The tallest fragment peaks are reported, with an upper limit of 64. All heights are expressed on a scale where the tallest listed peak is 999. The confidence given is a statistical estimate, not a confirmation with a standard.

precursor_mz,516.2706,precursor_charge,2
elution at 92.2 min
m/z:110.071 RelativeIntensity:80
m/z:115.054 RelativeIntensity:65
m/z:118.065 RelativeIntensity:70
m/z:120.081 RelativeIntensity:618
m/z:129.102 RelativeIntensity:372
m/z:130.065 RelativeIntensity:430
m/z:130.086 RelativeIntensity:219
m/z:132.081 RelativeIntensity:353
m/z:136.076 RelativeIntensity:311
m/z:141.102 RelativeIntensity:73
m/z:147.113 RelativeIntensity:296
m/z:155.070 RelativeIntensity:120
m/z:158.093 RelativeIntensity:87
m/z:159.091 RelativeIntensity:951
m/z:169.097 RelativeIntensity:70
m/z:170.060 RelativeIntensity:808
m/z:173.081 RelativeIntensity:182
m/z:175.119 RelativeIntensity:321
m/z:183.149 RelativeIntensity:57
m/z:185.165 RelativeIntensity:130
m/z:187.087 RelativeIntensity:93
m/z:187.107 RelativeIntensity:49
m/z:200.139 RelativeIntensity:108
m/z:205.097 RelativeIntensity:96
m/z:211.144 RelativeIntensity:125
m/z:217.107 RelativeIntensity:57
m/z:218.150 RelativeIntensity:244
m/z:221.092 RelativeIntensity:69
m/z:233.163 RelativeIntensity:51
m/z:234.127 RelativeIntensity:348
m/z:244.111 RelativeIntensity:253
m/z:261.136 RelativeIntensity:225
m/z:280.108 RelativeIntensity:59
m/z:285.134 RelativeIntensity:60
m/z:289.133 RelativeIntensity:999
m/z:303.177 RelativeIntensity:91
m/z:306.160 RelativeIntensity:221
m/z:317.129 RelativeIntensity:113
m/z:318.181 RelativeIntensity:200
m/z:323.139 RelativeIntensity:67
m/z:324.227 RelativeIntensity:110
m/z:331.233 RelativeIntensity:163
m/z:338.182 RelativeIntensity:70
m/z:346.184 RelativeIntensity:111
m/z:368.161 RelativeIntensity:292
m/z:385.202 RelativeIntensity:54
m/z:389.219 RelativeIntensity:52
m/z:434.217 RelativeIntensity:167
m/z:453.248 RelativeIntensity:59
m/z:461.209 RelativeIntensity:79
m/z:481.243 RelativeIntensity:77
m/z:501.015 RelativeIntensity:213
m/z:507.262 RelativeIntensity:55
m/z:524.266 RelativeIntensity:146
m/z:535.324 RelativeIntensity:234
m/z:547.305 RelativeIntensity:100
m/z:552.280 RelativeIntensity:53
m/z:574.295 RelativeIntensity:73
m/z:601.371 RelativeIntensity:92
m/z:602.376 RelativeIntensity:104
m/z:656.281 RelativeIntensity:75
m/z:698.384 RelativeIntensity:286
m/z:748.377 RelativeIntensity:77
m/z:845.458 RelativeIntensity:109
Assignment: WFYGFLAK
Estimated confidence: almost certain
PTMs: none
Molecular formula: C55H70N10O10
Precursor mass error: -1.0 ppm
Share of listed intensity explained: 40%
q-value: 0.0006
Protein: Single-stranded-DNA-specific exonuclease RecJ (recJ, A0A0B6AJG9)
Position in protein: 678-685
Organism: Priestia megaterium
Measured neutral mass: 1030.527 Da
Residues the ladder does not order: G4-F5
Fragment matches:
y1 147.113
y2 218.150
y3 331.233
y5 535.324
y6 698.384
y7 845.458
y1-H2O 129.102
y1-NH3 130.086
y2-H2O 200.139
a2 306.160
parent-H2O^2 507.262
int GFL 318.181
int FYG 368.161
int GFLA 389.219
int YGFL 481.243
imm F 120.081
imm Y 136.076
imm W 159.091
Probable co-eluting peptide: VLGDVVSMSNLMGAR (3+, m/z 516.93): y1 175.119, y3 303.177, y4 434.217, y5 547.305, y7 748.377

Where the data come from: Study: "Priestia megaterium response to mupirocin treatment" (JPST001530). Sample species: Priestia megaterium NBRC 15308 = ATCC 14581. Sample details: strain: NBRC 15308 (ATCC 14581). The proteins were cleaved with trypsin. The mass spectrometer used for acquisition was Q Exactive.